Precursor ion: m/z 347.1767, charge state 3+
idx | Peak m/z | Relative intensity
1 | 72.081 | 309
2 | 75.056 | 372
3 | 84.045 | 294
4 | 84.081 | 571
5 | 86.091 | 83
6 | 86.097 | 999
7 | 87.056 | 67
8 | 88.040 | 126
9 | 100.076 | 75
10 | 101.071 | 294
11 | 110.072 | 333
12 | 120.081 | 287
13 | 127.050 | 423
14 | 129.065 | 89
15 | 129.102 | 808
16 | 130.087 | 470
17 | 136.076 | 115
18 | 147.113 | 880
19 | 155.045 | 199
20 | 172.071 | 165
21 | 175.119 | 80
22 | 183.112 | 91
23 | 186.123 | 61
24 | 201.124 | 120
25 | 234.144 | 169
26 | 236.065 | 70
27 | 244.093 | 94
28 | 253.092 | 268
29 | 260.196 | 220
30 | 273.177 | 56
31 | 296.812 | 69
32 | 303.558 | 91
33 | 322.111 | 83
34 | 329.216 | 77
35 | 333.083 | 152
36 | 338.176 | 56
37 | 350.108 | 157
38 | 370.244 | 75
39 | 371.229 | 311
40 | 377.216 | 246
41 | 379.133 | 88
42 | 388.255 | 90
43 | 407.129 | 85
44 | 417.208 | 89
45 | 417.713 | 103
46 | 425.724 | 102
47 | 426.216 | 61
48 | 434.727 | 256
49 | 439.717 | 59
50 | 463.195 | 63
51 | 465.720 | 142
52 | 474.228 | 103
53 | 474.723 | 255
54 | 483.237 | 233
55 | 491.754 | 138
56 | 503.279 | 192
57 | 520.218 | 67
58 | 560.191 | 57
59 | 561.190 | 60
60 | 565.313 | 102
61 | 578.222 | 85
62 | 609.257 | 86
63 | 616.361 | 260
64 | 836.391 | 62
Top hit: GNDHLDQLK (confidence 0.99)
Precursor error: -1.1 ppm
Backbone bonds with an ion: 8 of 8
Source protein: mitogen-activated protein kinase (MAPK12, A5PJL3)
Protein's organism: Bos taurus
Residues whose order the peaks leave open: none
Fragment annotation: 86.10 imm L/I | 147.11 y1 | 129.10 y1-H2O | 84.08 imm K-NH3 | 130.09 y1-NH3 | 110.07 imm H | 371.23 y3-NH3 | 101.07 imm Q | 84.05 imm Q-NH3 | 253.09 internal DH | 616.36 y5 | 434.73 y7++ | 377.22 y6++ | 483.24 y8-NH3++ | 260.20 y2 | 155.05 b2-NH3 | 503.28 y4 | 172.07 b2 | 491.75 y8++ | 88.04 imm D | 425.72 y7-H2O++ | 244.09 internal DQ | 388.26 y3 | 407.13 b4-NH3 | 370.24 y3-H2O | 87.06 imm N | 520.22 b5-NH3 | 426.22 y7-NH3++

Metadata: Organism(s): Bos taurus. Conditions of this sample: strain: German Holstein; material: kidney cortex and medulla; medium: total mixed ration, 15% crude protein. Digested with trypsin. Acquisition was done on Q Exactive HF.